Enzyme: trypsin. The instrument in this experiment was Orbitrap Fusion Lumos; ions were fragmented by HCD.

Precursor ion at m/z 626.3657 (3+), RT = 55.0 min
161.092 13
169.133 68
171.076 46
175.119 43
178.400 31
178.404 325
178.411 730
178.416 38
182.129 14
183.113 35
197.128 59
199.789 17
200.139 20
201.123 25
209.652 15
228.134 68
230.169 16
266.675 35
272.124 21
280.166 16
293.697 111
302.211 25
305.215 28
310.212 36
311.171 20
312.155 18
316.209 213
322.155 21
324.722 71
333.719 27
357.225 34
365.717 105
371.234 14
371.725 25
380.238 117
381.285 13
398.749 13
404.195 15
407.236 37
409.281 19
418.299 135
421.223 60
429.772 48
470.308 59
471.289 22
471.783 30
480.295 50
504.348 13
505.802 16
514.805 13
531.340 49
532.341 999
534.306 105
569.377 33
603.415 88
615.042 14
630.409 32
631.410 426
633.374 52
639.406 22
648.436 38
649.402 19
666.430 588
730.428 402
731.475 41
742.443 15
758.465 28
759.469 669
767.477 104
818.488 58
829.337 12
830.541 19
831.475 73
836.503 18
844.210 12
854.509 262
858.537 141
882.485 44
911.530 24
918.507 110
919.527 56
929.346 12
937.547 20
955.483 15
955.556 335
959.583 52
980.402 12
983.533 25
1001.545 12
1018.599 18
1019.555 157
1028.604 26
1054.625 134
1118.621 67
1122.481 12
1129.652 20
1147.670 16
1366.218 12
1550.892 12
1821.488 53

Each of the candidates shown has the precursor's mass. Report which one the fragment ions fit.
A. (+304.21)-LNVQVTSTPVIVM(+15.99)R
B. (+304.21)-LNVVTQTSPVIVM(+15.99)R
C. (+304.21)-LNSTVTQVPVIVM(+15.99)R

Answer: A

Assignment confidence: almost certain
Peak assignments:
169.133 → int(PV-CO)
175.119 → y1
183.113 → int(VT-H2O)
197.128 → int(PV)
200.139 → int(VQ-CO)
201.123 → int(VT)
228.134 → int(VQ)
305.215 → whole tag
310.212 → int(PVI)
322.155 → y2
333.719 → y6-CH4SO^2
357.225 → y3-CH4SO
365.717 → y6^2
404.195 → y3-NH3
407.236 → y7-H2O^2
409.281 → int(PVIV)
418.299 → b1
421.223 → y3
470.308 → y4-CH4SO
504.348 → a2
532.341 → b2
534.306 → y4
569.377 → y5-CH4SO
603.415 → a3
631.410 → b3
633.374 → y5
666.430 → y6-CH4SO
730.428 → y6
731.475 → a4
742.443 → b4-NH3
759.469 → b4
767.477 → y7-CH4SO
830.541 → a5
831.475 → y7
854.509 → y8-CH4SO
858.537 → b5
918.507 → y8
955.556 → y9-CH4SO
959.583 → b6
1001.545 → y9-H2O
1019.555 → y9
1028.604 → b7-H2O
1054.625 → y10-CH4SO
1118.621 → y10
1129.652 → b8-H2O
1147.670 → b8